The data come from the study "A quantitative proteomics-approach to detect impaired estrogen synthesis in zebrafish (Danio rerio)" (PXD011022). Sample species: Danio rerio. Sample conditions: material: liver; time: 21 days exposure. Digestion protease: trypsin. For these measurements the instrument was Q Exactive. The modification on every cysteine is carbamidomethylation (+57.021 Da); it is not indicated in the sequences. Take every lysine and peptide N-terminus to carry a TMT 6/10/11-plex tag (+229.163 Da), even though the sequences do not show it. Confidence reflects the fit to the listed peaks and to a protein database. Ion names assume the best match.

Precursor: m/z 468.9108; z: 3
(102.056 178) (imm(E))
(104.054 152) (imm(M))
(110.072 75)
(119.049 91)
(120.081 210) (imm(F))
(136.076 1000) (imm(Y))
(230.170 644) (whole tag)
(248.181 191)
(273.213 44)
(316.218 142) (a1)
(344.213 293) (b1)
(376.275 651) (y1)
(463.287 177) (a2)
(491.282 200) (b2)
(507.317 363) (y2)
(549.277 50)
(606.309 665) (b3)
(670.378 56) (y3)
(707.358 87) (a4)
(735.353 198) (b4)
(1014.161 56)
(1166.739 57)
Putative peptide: NFDEYMK
Estimated probability: 99%
Competing matches: n/a
Monoisotopic mass: 1403.7161 Da
Bond coverage: 6 of 6
Order taken from the database: none